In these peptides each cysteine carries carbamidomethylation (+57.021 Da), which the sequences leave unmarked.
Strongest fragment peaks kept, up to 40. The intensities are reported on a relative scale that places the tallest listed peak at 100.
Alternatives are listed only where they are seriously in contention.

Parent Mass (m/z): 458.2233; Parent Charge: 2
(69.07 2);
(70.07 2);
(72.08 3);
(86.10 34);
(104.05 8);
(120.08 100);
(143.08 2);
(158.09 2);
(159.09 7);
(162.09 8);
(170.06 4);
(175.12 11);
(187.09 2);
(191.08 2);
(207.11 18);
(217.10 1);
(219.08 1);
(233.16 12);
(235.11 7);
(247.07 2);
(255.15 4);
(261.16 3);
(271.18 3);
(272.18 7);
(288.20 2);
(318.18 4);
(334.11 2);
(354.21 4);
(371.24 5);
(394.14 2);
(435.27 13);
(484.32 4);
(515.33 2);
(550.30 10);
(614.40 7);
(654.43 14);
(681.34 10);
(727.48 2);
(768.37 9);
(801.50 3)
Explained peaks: y1 (175.12), y2 (288.20), y3 (435.27), y4 (550.30), y5 (681.34), y6 (768.37), b2 (235.11), y1-NH3 (158.09), y2-NH3 (271.18), b2-H2O (217.10), a2 (207.11), int(SM-CO) (191.08), int(SM) (219.08), int(FL-CO) (233.16), int(MD) (247.07), int(FL) (261.16), int(SMD) (334.11), int(MDF) (394.14), imm L/I (86.10), imm M (104.05), imm F (120.08)
Best candidate: FSMDFLR
Confidence: 99%
Competing matches: -
Molecular formula: C42H62N10O11S
Calculated mass: 914.4320 Da
Error: +0.0 ppm
Backbone bonds with an ion: 6 of 6
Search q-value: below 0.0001

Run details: The material is from Dicentrarchus labrax. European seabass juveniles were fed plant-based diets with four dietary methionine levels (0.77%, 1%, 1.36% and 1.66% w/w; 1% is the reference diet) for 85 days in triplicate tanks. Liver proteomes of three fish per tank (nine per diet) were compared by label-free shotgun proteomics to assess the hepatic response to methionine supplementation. Sample conditions: material: liver; time: 85 days of feeding. Digestion protease: trypsin. Measured on Q Exactive.